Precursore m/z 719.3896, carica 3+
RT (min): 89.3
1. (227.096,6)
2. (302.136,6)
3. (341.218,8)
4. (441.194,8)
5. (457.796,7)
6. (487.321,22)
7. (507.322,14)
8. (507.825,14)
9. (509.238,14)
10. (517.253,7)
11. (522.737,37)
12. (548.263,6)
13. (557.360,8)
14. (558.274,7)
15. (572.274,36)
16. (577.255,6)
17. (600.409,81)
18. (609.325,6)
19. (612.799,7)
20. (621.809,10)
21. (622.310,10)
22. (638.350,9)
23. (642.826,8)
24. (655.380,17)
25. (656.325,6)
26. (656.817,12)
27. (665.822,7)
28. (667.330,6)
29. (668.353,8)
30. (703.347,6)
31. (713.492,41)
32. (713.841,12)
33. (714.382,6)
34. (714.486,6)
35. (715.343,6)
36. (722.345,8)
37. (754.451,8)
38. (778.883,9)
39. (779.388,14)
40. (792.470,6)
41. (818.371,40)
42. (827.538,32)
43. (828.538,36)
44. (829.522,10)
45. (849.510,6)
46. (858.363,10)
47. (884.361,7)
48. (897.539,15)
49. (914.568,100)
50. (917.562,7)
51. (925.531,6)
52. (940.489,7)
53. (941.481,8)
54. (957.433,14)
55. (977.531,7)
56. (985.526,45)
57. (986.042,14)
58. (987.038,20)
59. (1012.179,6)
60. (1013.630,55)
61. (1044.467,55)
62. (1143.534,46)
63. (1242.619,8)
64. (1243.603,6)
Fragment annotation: 487.32 y4; 600.41 y5; 713.49 y6; 827.54 y7; 914.57 y8; 1013.63 y9; 507.32 y9++; 985.53 y17++; 302.14 b3; 703.35 b6; 818.37 b7; 1044.47 b9; 522.74 b9++; 1143.53 b10; 572.27 b10++; 1242.62 b11; 621.81 b11++; 722.35 b13++; 778.88 b14++; 897.54 y8-NH3; 612.80 b11-H2O++; 656.33 b12-H2O++; 656.82 b12-NH3++; 713.84 b13-NH3++; 940.49 b17-NH3++; 341.22 internal NIL; 507.83 y9++ isotope; 622.31 b11++ isotope; 779.39 b14++ isotope
Proposed peptide: SVDC[Carbamidomethyl]LKDPEVVSNILNILK [near certain, 99%]
PTMs: carbamidomethylation on C4
Chemical formula: C94H162N24O31S
Calculated monoisotopic mass: 2155.1559 Da
Error: -4.1 ppm
Bond coverage: 11 of 18
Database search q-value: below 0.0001
Observed mass: 2155.147 Da
Stretches of unproven order: S1-V2, C4-K6, P8-E9, N16-K19

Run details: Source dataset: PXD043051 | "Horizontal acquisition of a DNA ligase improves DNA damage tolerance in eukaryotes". Sample organism: Adineta vaga. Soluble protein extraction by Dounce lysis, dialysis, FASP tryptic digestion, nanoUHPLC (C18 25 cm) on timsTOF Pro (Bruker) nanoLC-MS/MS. Sample conditions: material: whole animal soluble protein extract. Digestion of the proteins employed trypsin. Instrument used: timsTOF Pro.